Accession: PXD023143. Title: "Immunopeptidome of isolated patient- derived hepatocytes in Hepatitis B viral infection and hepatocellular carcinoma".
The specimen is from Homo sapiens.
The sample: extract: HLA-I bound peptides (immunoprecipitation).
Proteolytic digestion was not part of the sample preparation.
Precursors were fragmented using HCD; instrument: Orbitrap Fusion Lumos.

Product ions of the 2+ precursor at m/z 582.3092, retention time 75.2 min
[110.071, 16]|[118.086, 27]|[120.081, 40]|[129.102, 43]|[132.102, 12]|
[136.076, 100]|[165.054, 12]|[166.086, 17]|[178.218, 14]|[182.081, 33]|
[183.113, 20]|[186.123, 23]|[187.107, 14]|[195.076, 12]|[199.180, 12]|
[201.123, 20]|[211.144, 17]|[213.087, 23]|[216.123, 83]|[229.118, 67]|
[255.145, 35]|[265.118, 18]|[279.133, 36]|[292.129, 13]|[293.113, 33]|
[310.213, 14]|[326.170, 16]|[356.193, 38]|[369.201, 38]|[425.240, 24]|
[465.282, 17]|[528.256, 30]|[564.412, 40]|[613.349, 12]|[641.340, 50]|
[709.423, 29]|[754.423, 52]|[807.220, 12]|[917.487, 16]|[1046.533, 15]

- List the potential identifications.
  YIHNILYEV (confidence 99%)

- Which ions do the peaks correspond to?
  136.076 [Y immonium], 229.118 [y2-H2O+], 754.423 [b6+], 641.340 [b5+], 369.201 [b6-NH3++], 528.256 [b4+], 118.086 [y1+], 917.487 [b7+], 110.071 [H immonium], 1046.533 [b8+], 613.349 [a5+]

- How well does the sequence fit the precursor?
  Calculated m/z: 582.3084; error: +1.4 ppm.